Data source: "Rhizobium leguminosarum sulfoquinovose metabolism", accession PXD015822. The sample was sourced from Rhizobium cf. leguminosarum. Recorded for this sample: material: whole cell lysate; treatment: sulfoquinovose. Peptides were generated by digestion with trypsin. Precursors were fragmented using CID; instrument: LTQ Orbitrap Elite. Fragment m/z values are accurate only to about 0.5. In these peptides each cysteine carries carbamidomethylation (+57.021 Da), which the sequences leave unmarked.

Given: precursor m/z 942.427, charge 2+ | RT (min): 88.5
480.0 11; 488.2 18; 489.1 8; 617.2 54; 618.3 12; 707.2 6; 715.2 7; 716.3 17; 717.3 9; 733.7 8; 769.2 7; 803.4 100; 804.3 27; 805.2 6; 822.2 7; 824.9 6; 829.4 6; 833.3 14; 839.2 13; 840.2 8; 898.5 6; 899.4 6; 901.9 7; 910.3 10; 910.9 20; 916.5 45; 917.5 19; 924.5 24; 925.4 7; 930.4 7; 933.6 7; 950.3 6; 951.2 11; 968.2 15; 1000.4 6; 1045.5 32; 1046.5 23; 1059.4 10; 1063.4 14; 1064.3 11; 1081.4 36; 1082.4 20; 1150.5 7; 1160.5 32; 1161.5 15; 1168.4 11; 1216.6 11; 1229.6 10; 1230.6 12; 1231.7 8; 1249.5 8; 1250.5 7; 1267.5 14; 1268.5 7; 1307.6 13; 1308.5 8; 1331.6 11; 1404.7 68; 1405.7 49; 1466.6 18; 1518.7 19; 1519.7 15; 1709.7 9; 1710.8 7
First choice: MSM[+15.9949]NPFDEISVEEALR
Certainty: 95%
Calculated monoisotopic mass: 1882.8441 Da
Intensity explained: 78%
Assignments: [(480.0, "b4"), (488.2, "y4"), (617.2, "y5"), (618.3, "y5 13C"), (707.2, "b6-NH3"), (716.3, "y6"), (717.3, "y6 13C"), (803.4, "y7"), (804.3, "y7 13C"), (822.2, "b7-NH3"), (833.3, "y14²⁺"), (839.2, "b7"), (840.2, "b7 13C"), (898.5, "y8-H2O"), (899.4, "y8-NH3"), (916.5, "y8"), (917.5, "y8 13C"), (933.6, "precursor-H2O²⁺"), (950.3, "b8-H2O"), (951.2, "b8-NH3"), (968.2, "b8"), (1045.5, "y9"), (1046.5, "y9 13C"), (1063.4, "b9-H2O"), (1081.4, "b9"), (1082.4, "b9 13C"), (1150.5, "b10-H2O"), (1160.5, "y10"), (1161.5, "y10 13C"), (1168.4, "b10"), (1249.5, "b11-H2O"), (1267.5, "b11"), (1268.5, "b11 13C"), (1307.6, "y11"), (1308.5, "y11 13C"), (1404.7, "y12"), (1405.7, "y12 13C"), (1518.7, "y13"), (1519.7, "y13 13C"), (1709.7, "b15"), (1710.8, "b15 13C")]